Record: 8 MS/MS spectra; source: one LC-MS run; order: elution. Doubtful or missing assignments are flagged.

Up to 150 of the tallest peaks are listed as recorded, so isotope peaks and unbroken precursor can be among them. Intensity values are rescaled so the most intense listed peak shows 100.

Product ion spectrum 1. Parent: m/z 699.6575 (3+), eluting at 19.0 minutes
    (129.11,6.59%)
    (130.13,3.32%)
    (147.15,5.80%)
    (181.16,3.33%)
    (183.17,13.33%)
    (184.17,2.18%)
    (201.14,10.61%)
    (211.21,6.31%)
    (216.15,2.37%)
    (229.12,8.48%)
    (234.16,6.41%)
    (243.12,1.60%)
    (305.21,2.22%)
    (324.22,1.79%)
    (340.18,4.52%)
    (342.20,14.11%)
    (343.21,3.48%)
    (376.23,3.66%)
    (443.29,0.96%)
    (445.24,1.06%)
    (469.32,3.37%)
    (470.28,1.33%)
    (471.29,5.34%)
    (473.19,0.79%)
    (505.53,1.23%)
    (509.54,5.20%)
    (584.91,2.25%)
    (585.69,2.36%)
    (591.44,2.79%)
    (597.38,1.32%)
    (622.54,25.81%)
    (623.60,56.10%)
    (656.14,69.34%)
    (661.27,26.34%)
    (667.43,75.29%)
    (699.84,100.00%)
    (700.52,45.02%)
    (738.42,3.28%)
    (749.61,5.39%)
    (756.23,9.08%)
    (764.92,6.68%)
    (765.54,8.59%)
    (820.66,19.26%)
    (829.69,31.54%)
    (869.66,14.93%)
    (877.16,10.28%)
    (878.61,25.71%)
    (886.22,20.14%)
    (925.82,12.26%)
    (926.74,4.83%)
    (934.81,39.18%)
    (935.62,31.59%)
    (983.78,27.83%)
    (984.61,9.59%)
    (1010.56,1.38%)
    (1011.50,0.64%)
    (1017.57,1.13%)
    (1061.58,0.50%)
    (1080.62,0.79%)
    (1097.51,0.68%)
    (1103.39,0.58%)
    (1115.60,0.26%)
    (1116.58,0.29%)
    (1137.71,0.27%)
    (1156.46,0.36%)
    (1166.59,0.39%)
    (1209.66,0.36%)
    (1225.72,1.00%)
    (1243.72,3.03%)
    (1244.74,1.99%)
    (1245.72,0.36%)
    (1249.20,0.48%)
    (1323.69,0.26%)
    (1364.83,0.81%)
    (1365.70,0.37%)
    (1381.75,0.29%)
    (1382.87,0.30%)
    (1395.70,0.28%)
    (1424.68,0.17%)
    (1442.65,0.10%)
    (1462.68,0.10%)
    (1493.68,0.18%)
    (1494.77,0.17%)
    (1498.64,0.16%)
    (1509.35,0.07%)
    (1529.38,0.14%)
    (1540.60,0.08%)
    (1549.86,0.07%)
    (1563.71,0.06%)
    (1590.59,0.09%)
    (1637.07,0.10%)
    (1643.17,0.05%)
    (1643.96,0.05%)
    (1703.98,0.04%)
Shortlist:
1. MPIEESS(ph)PEKVREEAASK - more likely than not, 70%
2. MPIEES(ph)SPEKVREEAASK - less likely, 30%
Same sequence; the site is what is uncertain.
Interpreted peaks, assuming the first:
m/z 129.11: y1-H2O
m/z 147.15: y1
m/z 201.14: a2
m/z 211.21: b2-H2O
m/z 216.15: y2-H2O
m/z 229.12: b2
m/z 234.16: y2
m/z 305.21: y3
m/z 324.22: b3-H2O
m/z 340.18: y9 3+
m/z 342.20: b3
m/z 376.23: y4
m/z 471.29: b4
m/z 509.54: y9 2+
m/z 622.54: y11 2+
m/z 623.60: y16 3+ or y17-H3PO4 3+
m/z 656.14: y17 3+
m/z 667.43: precursor-H3PO4 3+
m/z 749.61: y13 2+
m/z 756.23: b7-H3PO4
m/z 764.92: y14-H3PO4 2+
m/z 829.69: y15-H3PO4 2+
m/z 869.66: y15-H2O 2+
m/z 878.61: y15 2+
m/z 886.22: y16-H3PO4 2+
m/z 925.82: y16-H2O 2+
m/z 934.81: y16 2+ or y17-H3PO4 2+
m/z 983.78: y17 2+
m/z 1209.66: b11-H3PO4
m/z 1243.72: y11
m/z 1244.74: y11 isotope

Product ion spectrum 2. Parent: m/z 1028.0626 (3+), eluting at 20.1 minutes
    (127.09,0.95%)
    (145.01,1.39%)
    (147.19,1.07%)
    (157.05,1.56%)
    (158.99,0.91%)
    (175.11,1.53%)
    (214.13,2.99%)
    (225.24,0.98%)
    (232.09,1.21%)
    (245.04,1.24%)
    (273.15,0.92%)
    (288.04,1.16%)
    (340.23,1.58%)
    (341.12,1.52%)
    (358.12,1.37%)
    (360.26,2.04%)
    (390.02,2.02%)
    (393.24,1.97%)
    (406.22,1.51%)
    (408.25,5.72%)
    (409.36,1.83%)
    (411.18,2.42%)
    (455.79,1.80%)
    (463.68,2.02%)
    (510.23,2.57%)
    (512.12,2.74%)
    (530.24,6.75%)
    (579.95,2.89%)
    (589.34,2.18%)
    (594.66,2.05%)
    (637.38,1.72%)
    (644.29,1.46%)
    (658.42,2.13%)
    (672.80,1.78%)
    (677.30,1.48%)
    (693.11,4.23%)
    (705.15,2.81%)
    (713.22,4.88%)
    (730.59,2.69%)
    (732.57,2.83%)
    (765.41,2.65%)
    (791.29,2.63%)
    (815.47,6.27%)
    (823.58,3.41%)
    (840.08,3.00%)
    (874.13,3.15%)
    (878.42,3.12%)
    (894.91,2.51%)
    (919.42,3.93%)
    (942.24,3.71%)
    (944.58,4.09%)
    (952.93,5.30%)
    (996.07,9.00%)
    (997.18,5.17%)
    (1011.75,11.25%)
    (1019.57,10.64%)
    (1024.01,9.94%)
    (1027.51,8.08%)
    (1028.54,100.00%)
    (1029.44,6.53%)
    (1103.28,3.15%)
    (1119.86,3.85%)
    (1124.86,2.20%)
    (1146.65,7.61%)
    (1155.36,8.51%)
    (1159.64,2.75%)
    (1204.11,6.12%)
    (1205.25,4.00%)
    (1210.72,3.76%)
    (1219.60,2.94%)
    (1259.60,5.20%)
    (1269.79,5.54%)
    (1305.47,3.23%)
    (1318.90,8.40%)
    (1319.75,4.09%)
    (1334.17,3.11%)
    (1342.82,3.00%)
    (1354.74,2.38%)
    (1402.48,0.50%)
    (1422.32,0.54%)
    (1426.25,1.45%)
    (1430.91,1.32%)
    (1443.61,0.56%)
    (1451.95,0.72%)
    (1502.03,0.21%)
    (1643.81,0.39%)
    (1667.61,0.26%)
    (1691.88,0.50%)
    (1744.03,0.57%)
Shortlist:
1. GSSSGATQDSDSSATCS(ph)ADEVDEPEGGDKGR - more likely than not, 75%
2. GSSSGATQDSDSSAT(ph)CSADEVDEPEGGDKGR - less likely, 10%
3. GSSSGATQDSDSS(ph)ATCSADEVDEPEGGDKGR - less likely, 5%
Same sequence; the site is what is uncertain.
Interpreted peaks, assuming the first:
m/z 127.09: b2-H2O
m/z 145.01: b2
m/z 157.05: y1-H2O
m/z 175.11: y1
m/z 358.12: b5-H2O
m/z 360.26: y3
m/z 408.25: y8 2+
m/z 579.95: y11 2+
m/z 589.34: y6
m/z 644.29: y12 2+
m/z 658.42: b8-H2O
m/z 791.29: b9
m/z 815.47: y8
m/z 823.58: y16-H3PO4 2+
m/z 874.13: y17-H3PO4 2+
m/z 878.42: b10
m/z 944.58: y9
m/z 952.93: y19-H3PO4 2+
m/z 1103.28: y21 2+
m/z 1146.65: y22 2+
m/z 1204.11: y23 2+
m/z 1269.79: y25-H3PO4 2+
m/z 1318.90: y25 2+
m/z 1402.48: y13

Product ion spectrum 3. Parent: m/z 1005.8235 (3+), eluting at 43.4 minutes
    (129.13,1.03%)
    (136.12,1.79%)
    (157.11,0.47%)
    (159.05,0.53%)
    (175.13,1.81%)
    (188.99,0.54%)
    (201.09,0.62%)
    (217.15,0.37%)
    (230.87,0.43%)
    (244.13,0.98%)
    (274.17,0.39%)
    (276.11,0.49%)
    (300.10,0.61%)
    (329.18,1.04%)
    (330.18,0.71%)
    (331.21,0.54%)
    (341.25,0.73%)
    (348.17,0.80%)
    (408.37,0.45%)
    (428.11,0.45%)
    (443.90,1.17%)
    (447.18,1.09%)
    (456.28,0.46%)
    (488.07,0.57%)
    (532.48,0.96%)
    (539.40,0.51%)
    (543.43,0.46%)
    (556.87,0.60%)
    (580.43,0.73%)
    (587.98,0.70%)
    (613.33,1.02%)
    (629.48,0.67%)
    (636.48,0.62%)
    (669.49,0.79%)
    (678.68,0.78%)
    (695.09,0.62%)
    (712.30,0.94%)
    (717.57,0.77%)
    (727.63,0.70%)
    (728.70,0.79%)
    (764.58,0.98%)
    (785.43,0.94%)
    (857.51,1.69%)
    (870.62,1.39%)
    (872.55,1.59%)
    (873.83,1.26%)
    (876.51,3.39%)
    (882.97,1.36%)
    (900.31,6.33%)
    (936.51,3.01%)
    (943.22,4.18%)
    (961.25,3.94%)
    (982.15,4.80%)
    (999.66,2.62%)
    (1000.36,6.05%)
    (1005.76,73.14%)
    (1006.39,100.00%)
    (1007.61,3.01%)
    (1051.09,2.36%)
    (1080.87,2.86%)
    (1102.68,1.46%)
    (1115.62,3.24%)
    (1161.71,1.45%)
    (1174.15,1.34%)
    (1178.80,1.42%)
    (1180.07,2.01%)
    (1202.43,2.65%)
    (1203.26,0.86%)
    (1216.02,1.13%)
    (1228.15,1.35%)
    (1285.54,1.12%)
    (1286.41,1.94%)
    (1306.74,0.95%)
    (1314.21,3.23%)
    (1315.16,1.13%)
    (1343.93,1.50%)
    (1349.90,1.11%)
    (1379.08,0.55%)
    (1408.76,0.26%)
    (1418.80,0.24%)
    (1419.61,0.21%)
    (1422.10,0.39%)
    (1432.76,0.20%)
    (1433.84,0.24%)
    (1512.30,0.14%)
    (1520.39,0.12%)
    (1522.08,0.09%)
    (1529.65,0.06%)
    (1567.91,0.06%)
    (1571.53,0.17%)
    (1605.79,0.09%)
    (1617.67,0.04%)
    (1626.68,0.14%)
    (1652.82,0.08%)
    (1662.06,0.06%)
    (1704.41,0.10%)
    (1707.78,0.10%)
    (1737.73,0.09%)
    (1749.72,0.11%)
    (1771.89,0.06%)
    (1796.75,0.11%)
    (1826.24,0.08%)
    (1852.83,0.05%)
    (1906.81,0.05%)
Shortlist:
1. TSEAGPDKETASTLVQ(deam)EASPELSPEERR - highly likely, 90%
Interpreted peaks:
m/z 157.11: y1-H2O
m/z 175.13: y1
m/z 188.99: b2
m/z 230.87: y3 2+
m/z 300.10: b3-H2O
m/z 428.11: b5-H2O
m/z 443.90: y7 2+
m/z 556.87: y9 2+
m/z 587.98: b12 2+
m/z 695.09: b14 2+
m/z 857.51: y23 3+
m/z 873.83: b17 2+
m/z 876.51: y24 3+
m/z 943.22: y26 3+
m/z 1051.09: y19 2+
m/z 1115.62: y20 2+
m/z 1180.07: y21 2+
m/z 1228.15: y22-H2O 2+
m/z 1285.54: y23 2+
m/z 1314.21: y24 2+
m/z 1349.90: y25 2+

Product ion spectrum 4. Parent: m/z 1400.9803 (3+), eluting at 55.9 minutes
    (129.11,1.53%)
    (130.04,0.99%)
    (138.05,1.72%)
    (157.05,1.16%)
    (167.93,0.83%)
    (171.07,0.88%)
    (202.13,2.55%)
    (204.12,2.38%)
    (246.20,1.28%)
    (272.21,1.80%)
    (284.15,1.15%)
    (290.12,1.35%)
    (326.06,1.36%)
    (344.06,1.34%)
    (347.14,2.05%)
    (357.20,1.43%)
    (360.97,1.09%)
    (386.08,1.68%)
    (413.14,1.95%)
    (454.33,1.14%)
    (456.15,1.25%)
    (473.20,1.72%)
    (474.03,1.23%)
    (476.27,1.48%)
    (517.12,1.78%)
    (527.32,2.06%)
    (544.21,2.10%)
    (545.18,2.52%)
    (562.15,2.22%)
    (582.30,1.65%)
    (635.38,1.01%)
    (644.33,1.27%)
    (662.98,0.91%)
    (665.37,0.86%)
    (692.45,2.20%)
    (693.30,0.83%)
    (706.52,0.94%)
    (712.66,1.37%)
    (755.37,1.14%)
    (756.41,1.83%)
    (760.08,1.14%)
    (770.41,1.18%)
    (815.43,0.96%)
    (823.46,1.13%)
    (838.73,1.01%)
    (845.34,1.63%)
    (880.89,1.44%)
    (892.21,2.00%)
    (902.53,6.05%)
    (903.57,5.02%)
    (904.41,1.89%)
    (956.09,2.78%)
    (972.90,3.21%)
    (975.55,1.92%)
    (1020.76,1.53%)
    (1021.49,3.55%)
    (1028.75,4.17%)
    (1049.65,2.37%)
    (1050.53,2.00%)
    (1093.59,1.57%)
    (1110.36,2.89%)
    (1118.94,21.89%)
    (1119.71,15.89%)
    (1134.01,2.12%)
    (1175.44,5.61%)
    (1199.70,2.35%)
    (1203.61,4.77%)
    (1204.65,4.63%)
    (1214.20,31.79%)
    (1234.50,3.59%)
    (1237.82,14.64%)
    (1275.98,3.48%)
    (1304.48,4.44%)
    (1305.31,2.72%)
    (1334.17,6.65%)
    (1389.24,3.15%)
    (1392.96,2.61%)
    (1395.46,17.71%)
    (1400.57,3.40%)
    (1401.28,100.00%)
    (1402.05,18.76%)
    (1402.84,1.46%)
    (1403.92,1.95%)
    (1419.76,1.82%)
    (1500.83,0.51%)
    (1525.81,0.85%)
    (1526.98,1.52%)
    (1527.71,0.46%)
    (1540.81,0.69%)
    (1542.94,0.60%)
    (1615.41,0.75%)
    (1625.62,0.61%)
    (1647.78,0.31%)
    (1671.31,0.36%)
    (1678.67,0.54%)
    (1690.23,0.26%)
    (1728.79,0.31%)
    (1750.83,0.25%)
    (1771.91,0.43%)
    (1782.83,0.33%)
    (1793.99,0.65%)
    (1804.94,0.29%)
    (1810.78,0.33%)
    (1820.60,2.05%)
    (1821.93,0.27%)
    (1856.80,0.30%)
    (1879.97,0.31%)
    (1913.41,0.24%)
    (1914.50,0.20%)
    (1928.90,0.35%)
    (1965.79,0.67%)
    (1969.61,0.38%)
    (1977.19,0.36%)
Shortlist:
1. SNSSDAPGEESSSETEKEIPVEQ(deam)KEGAFSNFPISEETVK - less likely, 35%
2. SNSSDAPGEESSSETEKEIPVEQKEGAFSNFPISEETVK at M+1 - less likely, 20%
3. SNSSDAPGEESSSETEKEIPVEQKEGAFSN(deam)FPISEETVK - less likely, 10%
Interpreted peaks, assuming the first:
m/z 129.11: y1-H2O
m/z 202.13: b2
m/z 246.20: y2
m/z 347.14: y3
m/z 473.20: b5-H2O
m/z 476.27: y4
m/z 544.21: b6-H2O
m/z 545.18: b6-NH3
m/z 562.15: b6
m/z 582.30: y10 2+
m/z 692.45: y6
m/z 693.30: y6 isotope
m/z 845.34: b9
m/z 902.53: y8
m/z 1021.49: y18 2+
m/z 1049.65: y9
m/z 1050.53: y9 isotope
m/z 1118.94: y20 2+
m/z 1175.44: y21 2+
m/z 1214.20: y33 3+
m/z 1237.82: y34 3+
m/z 1275.98: y35 3+
m/z 1304.48: y23 2+
m/z 1334.17: y37 3+
m/z 1525.81: y14
m/z 1820.60: y33 2+

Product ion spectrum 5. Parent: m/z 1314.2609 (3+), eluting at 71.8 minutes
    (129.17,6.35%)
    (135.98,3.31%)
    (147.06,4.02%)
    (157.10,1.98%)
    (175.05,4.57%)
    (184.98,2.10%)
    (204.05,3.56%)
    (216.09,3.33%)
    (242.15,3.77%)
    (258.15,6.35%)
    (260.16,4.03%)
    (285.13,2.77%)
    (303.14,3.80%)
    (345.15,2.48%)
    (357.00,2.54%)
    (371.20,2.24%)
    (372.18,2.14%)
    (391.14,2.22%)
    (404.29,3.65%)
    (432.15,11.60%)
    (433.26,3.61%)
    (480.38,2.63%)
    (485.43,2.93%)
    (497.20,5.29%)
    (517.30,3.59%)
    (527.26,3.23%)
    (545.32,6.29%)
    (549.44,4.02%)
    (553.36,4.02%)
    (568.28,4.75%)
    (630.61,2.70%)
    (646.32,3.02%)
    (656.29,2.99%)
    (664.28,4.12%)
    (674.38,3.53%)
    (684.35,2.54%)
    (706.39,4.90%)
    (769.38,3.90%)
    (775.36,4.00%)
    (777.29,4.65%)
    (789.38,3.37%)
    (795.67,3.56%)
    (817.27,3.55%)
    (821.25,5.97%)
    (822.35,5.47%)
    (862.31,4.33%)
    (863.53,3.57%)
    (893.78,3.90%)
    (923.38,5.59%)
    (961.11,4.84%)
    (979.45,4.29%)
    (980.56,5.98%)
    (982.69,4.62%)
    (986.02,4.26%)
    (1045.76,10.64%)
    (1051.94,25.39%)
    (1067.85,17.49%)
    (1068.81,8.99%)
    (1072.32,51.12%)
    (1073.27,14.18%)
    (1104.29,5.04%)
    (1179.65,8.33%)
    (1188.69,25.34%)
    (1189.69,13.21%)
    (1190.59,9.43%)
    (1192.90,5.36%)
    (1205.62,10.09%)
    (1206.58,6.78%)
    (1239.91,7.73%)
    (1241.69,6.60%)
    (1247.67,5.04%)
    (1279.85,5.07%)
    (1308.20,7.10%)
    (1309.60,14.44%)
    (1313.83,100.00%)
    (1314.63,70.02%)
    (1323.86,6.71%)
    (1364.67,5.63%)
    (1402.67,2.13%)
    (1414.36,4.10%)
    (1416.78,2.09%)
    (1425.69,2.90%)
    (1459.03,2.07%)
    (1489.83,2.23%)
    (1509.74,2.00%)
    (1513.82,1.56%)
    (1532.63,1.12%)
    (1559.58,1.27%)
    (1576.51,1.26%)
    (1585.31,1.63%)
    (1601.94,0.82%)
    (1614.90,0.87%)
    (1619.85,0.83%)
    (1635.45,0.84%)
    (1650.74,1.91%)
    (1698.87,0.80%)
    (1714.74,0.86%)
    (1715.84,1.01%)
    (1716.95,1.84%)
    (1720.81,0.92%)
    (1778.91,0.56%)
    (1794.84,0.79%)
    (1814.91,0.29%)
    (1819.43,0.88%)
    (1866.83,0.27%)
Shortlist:
1. SSQEIETSSCLESLSSKGS(ph)PVSQGSSVSLNSNDSAMLK - less likely, 35%
2. SSQEIETSSCLESLSSKGSPVSQGSS(ph)VSLNSNDSAMLK - less likely, 15%
3. SSQEIETSSCLESLSSKGSPVSQGS(ph)SVSLNSNDSAMLK - less likely, 15%
4. SSQEIETSSCLESLS(ph)SKGSPVSQGSSVSLNSNDSAMLK - less likely, 10%
Same sequence; the site is what is uncertain.
Interpreted peaks, assuming the first:
m/z 129.17: y1-H2O
m/z 157.10: b2-H2O
m/z 175.05: b2
m/z 242.15: y2-H2O
m/z 260.16: y2
m/z 285.13: b3-H2O
m/z 303.14: b3
m/z 391.14: y3
m/z 432.15: b4
m/z 517.30: a5
m/z 527.26: b5-H2O
m/z 545.32: b5
m/z 549.44: y5
m/z 656.29: b6-H2O
m/z 664.28: y6
m/z 674.38: b6
m/z 775.36: b7
m/z 862.31: b8
m/z 961.11: y19 2+
m/z 979.45: y9
m/z 1179.65: y11
m/z 1239.91: b25-H3PO4 2+
m/z 1364.67: b13-NH3
m/z 1489.83: b30-H3PO4 2+
m/z 1509.74: y15
m/z 1585.31: y32-H3PO4 2+
m/z 1650.74: b16-H2O

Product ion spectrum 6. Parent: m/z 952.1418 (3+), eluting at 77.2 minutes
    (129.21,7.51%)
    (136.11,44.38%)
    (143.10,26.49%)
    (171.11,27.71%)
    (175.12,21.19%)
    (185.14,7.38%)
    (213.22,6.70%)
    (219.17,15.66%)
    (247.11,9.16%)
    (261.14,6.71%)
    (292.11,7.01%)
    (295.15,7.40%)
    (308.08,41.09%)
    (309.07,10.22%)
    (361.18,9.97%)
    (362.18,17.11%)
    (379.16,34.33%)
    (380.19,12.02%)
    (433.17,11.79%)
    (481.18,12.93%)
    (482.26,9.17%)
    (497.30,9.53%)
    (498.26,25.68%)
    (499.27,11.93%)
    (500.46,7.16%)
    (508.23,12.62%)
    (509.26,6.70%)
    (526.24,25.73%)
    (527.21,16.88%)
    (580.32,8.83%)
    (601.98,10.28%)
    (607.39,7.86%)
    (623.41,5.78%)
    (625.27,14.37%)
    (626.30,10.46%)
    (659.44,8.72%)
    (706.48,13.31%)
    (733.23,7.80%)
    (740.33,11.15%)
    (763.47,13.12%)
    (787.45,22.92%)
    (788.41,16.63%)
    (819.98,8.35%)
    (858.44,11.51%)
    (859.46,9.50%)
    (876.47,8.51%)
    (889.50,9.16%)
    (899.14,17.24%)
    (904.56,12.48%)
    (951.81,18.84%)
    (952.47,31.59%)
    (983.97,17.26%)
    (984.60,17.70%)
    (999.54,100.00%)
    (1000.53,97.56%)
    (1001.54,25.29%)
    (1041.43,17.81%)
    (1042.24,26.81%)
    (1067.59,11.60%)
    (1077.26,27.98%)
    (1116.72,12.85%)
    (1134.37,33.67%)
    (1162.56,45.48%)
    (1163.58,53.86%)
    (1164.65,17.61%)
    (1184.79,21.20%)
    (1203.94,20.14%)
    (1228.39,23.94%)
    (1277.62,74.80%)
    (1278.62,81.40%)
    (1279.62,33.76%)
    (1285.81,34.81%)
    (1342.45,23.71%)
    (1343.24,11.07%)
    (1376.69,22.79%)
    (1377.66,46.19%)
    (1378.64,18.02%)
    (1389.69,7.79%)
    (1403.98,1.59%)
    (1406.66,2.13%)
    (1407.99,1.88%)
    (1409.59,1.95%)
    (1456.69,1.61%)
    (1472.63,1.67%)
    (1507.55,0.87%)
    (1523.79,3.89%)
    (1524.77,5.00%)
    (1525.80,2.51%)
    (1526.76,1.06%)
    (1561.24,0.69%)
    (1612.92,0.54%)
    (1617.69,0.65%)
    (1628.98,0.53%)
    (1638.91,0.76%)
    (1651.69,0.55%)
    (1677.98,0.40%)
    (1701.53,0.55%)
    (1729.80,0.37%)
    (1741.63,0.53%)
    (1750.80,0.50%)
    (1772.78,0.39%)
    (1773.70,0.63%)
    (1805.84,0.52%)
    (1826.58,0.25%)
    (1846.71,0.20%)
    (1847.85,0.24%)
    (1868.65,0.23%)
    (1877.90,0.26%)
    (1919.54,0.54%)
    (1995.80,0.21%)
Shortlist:
1. AVLDSTNADGISALHQACIDENLEVVR at M+1 - almost certain, 98%
Interpreted peaks:
m/z 143.10: a2
m/z 171.11: b2
m/z 175.12: y1
m/z 308.08: y5 2+
m/z 733.23: b15 2+
m/z 763.47: y13 2+
m/z 819.98: y14 2+
m/z 858.44: y7
m/z 899.14: y16 2+
m/z 983.97: y18 2+
m/z 1041.43: y19 2+
m/z 1077.26: y20 2+
m/z 1134.37: y21 2+
m/z 1184.79: y22 2+
m/z 1228.39: y23 2+
m/z 1285.81: y24 2+
m/z 1342.45: y25 2+
m/z 1638.91: y14

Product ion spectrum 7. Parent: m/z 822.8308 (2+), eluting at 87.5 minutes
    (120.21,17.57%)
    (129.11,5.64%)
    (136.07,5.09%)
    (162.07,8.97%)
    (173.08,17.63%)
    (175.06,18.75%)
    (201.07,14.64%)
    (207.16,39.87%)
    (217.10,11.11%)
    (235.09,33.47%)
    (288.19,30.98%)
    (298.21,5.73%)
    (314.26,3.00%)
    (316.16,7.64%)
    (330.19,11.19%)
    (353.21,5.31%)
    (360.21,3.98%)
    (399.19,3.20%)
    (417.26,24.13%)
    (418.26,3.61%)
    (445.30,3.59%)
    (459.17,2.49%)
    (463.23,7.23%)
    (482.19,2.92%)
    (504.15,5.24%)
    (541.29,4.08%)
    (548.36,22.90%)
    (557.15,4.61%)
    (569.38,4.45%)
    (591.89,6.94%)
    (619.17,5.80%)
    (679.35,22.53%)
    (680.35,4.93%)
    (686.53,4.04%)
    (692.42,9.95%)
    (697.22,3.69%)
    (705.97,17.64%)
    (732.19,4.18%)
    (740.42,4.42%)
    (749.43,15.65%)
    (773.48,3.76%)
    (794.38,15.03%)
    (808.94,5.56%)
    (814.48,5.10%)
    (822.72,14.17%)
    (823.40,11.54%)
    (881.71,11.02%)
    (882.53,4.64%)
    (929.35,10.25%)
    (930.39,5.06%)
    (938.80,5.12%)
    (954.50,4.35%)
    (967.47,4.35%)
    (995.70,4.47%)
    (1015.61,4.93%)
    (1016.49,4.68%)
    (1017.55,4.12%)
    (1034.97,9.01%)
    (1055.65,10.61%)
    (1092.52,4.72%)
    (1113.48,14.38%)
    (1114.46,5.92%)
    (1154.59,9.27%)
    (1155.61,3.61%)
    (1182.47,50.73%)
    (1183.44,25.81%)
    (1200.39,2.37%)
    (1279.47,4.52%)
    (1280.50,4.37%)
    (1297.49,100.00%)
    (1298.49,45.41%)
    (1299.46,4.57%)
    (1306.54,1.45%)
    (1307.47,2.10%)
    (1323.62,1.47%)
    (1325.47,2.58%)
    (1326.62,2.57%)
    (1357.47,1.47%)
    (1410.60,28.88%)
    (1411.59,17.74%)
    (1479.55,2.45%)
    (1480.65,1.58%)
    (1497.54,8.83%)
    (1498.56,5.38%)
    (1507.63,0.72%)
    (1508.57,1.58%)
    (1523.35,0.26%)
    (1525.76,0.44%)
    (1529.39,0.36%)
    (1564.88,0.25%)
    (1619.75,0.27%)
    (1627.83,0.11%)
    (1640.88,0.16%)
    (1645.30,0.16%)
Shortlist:
1. FSLDCPS(-h2o)CDM(ox)MELR - less likely, 35%
2. FSLDCPSCD(-h2o)M(ox)MELR - less likely, 30%
3. FSLD(-h2o)CP(ox)SCDMMELR - less likely, 20%
Same sequence; the site is what is uncertain.
Interpreted peaks, assuming the first:
m/z 175.06: y1
m/z 207.16: a2
m/z 217.10: b2-H2O
m/z 235.09: b2
m/z 288.19: y2
m/z 330.19: b3-H2O
m/z 399.19: y3-H2O
m/z 417.26: y3
m/z 418.26: y3 isotope
m/z 445.30: b4-H2O
m/z 463.23: b4
m/z 548.36: y4
m/z 591.89: y10 2+
m/z 705.97: y12 2+
m/z 732.19: b7
m/z 749.43: y13 2+
m/z 1182.47: y10
m/z 1183.44: y10 isotope
m/z 1200.39: a11
m/z 1279.47: y11-H2O
m/z 1297.49: y11
m/z 1298.49: y11 isotope
m/z 1357.47: b12
m/z 1410.60: y12
m/z 1411.59: y12 isotope
m/z 1479.55: y13-H2O
m/z 1497.54: y13
m/z 1498.56: y13 isotope

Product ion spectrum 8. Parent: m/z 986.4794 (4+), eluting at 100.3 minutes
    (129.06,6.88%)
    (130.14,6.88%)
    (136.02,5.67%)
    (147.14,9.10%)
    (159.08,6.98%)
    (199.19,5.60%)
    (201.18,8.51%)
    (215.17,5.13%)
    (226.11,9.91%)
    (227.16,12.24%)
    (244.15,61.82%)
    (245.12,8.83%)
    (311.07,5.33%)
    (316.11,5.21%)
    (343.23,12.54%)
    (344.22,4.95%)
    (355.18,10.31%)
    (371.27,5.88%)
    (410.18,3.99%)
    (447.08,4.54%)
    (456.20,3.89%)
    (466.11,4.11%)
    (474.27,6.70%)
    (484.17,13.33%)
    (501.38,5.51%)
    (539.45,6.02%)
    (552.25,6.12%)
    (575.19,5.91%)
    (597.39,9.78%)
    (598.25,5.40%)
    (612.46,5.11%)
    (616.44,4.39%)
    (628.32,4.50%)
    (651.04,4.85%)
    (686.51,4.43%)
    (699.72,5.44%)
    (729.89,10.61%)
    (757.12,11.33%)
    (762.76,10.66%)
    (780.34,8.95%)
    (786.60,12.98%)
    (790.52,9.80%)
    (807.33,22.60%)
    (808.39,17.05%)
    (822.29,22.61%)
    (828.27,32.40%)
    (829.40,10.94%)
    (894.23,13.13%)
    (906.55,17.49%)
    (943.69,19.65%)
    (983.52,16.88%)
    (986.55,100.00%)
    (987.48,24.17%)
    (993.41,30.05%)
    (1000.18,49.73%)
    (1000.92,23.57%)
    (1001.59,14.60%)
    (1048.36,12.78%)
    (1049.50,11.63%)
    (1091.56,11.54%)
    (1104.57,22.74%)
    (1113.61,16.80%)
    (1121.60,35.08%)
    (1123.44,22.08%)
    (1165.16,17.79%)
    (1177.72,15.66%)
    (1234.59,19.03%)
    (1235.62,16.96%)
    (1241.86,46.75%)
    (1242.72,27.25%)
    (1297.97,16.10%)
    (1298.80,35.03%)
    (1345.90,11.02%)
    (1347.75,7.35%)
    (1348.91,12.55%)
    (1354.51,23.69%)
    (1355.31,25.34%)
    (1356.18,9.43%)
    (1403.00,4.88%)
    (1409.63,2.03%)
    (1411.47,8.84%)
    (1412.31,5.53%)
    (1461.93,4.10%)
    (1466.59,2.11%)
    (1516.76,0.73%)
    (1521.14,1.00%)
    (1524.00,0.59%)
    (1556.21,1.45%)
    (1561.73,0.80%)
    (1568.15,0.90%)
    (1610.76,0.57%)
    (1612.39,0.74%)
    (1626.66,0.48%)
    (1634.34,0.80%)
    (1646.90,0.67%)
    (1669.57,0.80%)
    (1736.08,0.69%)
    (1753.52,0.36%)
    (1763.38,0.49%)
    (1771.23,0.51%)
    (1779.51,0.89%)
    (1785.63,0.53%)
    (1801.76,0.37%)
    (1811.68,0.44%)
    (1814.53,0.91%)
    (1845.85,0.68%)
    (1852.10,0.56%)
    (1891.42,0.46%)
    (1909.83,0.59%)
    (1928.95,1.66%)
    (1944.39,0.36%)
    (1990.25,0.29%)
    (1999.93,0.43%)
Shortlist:
1. EKEERGEAVDEGEIAENLPEQEILIQSVCETMVPK at M+1 - about even, 50%
2. EKEERGEAVDEGEIAEN(deam)LPEQEILIQSVCETMVPK - less likely, 20%
3. EKEERGEAVDEGEIAENLPEQ(deam)EILIQSVCETMVPK - less likely, 15%
Interpreted peaks, assuming the first:
m/z 129.06: y1-H2O
m/z 147.14: y1
m/z 226.11: y2-H2O
m/z 227.16: y2-NH3
m/z 244.15: y2
m/z 343.23: y3
m/z 456.20: y4-H2O
m/z 474.27: y4
m/z 575.19: y5
m/z 729.89: b13 2+
m/z 807.33: y7
m/z 828.27: b22 3+
m/z 906.55: y8
m/z 943.69: b17 2+
m/z 993.41: y9
m/z 1000.18: b18 2+
m/z 1048.36: b19 2+
m/z 1121.60: y10
m/z 1123.44: b30 3+
m/z 1234.59: y11
m/z 1235.62: y11 isotope
m/z 1241.86: b22 2+
m/z 1347.75: y12
m/z 1354.51: b24 2+
m/z 1411.47: b25 2+

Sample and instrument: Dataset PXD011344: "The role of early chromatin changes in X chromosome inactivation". The specimen is from Mus musculus. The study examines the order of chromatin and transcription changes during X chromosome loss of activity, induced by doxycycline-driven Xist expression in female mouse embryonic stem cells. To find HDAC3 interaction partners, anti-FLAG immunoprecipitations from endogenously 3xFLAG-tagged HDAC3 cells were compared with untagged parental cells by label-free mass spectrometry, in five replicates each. Recorded for this sample: strain: TX1072 female embryonic stem cell line or derived clone; material: embryonic stem cell nuclear extract; extract: anti-FLAG immunoprecipitation, on-bead digest. Cleaved with trypsin. How were the spectra acquired? On Orbitrap Fusion, using HCD. Fragment masses are of low resolution, good to about 0.5 m/z.